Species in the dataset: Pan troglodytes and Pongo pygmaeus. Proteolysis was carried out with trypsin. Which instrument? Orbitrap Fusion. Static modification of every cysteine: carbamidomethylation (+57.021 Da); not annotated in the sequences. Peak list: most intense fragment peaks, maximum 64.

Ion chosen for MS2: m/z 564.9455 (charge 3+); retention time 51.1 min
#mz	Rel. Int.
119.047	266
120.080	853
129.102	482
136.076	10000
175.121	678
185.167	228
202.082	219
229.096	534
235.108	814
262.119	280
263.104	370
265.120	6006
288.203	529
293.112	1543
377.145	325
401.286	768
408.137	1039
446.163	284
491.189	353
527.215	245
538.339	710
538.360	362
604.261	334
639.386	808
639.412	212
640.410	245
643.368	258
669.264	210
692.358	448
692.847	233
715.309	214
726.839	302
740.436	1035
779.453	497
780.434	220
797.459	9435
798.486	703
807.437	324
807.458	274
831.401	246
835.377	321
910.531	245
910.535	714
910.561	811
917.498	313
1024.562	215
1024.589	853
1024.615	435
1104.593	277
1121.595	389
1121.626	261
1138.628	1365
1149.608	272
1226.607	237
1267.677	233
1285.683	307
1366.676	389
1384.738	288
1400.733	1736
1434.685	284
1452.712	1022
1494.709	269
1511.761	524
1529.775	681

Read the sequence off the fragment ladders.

Precursor m/z 564.9455, charge 3+, neutral mass 1691.815 Da.

y ladder, starting at 19.018 for water plus a proton, read from the C-terminus:
y1 175.121: +156.103 = R
y2 288.203: +113.082 = L/I
y3 401.286: +113.083 = L/I
y4 538.339: +137.053 = H
y5 639.386: +101.047 = T
y6 740.436: +101.050 = T
y7 797.459: +57.023 = G
y8 910.535: +113.076 = L/I
y9 1024.589: +114.054 = N
y10 1138.628: +114.039 = N
y11 1285.683: +147.055 = F
From: last y ion; to: whole peptide (MH+); difference: 407.14 = a stretch that the mass alone does not identify

Start at 1.007 (a proton) and follow the b series from the N-terminus:
b2 293.112: +292.105 = possibly E + Y
b3 408.137: +115.025 = D
b5 669.264: +261.127 = possibly F + N

These steps get as far as {292.105}DFNNLGTTHLLR, leaving the gaps open. L is written for L/I.

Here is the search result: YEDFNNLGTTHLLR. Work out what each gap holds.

292.105 = YE (calculated 292.106)
Whole peptide: calculated 1691.827 Da, measured 1691.815.

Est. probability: 99%
Fragment ions: 120.080 imm F | 136.076 imm Y | 175.121 y1 | 235.108 internal-DF-CO | 262.119 internal-FN | 263.104 internal-DF | 265.120 a2 | 288.203 y2 | 293.112 b2 | 377.145 internal-DFN | 401.286 y3 | 408.137 b3 | 491.189 internal-DFNN | 538.339 y4 | 639.386 y5 | 669.264 b5 | 692.358 y12-NH3²⁺ | 740.436 y6 | 779.453 y7-H2O | 780.434 y7-NH3 | 797.459 y7 | 910.535 y8 | 1024.589 y9 | 1121.595 y10-NH3 | 1138.628 y10 | 1267.677 y11-H2O | 1285.683 y11 | 1400.733 y12 | 1511.761 y13-H2O | 1529.775 y13